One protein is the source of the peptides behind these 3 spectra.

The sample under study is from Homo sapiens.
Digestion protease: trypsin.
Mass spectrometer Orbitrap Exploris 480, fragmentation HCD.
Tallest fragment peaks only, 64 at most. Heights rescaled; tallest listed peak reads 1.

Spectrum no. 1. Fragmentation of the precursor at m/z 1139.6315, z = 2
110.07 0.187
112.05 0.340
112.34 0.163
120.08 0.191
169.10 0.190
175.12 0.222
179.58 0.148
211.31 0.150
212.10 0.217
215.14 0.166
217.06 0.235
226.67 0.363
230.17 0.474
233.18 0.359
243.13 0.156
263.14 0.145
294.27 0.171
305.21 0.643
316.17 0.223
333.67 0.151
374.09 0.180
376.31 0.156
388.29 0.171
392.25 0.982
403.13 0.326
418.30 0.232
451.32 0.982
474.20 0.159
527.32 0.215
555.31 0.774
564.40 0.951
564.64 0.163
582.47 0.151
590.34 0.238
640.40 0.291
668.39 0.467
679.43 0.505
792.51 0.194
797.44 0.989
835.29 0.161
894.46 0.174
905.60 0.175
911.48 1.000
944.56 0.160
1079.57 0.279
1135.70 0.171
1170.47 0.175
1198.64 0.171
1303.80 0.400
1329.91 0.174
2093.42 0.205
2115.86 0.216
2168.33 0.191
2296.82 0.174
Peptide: [+304.2071]-SYLENPAFM[+15.9949]LLDLK[+304.2071] (confidence 99%)
Fragment assignments:
m/z 120.08: immonium F
m/z 169.10: int. PA
m/z 212.10: int. NP
m/z 215.14: int. LE-CO
m/z 243.13: int. LE
m/z 305.21: whole tag
m/z 316.17: int. PAF
m/z 392.25: b1
m/z 451.32: y1
m/z 527.32: a2
m/z 555.31: b2
m/z 564.40: y2
m/z 640.40: a3
m/z 668.39: b3
m/z 679.43: y3
m/z 792.51: y4
m/z 797.44: b4
m/z 894.46: b5-NH3
m/z 905.60: y5
m/z 911.48: b5
m/z 1079.57: b7
m/z 1135.70: y7-CH4SO
m/z 1303.80: y9-CH4SO

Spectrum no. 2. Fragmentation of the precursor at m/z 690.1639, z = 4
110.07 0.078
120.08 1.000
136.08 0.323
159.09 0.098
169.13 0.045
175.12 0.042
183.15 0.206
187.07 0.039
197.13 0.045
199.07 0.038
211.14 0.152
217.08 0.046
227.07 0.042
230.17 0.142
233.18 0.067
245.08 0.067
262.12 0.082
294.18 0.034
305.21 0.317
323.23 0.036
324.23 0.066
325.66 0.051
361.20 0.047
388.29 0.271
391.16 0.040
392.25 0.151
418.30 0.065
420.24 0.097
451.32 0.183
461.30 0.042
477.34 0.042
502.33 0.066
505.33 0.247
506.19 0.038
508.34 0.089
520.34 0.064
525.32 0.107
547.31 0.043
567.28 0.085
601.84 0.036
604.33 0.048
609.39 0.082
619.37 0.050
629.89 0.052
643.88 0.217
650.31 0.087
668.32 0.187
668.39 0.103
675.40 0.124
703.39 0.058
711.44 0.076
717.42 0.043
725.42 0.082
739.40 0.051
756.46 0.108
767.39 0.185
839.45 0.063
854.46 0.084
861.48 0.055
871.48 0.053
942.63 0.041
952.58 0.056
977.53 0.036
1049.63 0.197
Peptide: [+304.2071]-DM[+15.9949]TVPILVSK[+304.2071]PPVFTGK[+304.2071] (confidence 99%)
Fragment assignments:
m/z 120.08: immonium F
m/z 294.18: int. PPV
m/z 305.21: whole tag
m/z 324.23: int. PIL
m/z 392.25: a1
m/z 420.24: b1
m/z 451.32: y1
m/z 508.34: y2
m/z 525.32: y7 2+
m/z 567.28: b2
m/z 604.33: b3-CH4SO
m/z 609.39: y3
m/z 650.31: b3-H2O
m/z 668.32: b3
m/z 703.39: b4-CH4SO
m/z 739.40: a4
m/z 756.46: y4
m/z 767.39: b4
m/z 942.63: int. PILVSK[+304.2071]
m/z 952.58: y6
m/z 977.53: b6
m/z 1049.63: y7

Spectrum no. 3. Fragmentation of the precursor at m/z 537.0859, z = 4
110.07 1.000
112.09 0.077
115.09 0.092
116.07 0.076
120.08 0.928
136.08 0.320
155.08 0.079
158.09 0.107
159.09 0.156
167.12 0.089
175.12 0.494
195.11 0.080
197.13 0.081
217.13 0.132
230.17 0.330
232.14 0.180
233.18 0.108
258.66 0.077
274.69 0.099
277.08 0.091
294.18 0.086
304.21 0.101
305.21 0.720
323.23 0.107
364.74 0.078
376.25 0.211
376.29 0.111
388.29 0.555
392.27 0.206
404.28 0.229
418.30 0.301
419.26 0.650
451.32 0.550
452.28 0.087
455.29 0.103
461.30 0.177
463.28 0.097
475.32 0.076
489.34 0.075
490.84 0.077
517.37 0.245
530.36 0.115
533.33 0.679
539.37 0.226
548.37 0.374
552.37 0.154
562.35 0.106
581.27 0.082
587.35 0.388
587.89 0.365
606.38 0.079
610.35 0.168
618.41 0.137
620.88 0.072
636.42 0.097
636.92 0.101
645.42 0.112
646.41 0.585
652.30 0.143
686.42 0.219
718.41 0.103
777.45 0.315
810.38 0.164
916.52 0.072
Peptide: [+304.2071]-VEIMPPPPK[+304.2071]PK[+304.2071] (confidence 99%)
Fragment assignments:
m/z 274.69: y2 2+
m/z 305.21: whole tag
m/z 376.29: a1
m/z 392.27: y5 3+
m/z 404.28: b1
m/z 451.32: y1
m/z 490.84: y3 2+
m/z 530.36: y2-H2O
m/z 533.33: b2
m/z 539.37: y4 2+
m/z 548.37: y2
m/z 587.89: y5 2+
m/z 618.41: a3
m/z 636.42: y6 2+
m/z 636.92: y6 2+ isotope
m/z 646.41: b3
m/z 777.45: b4

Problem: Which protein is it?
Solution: Lipoamide acyltransferase component of branched-chain alpha-keto acid dehydrogenase complex, mitochondrial (DBT, P11182).

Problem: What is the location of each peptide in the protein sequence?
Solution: VEIMPPPPKPK (223-233), DMTVPILVSKPPVFTGK (234-250), SYLENPAFMLLDLK (469-482).

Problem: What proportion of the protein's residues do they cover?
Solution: Sequence coverage is 9% (42 of 482 residues).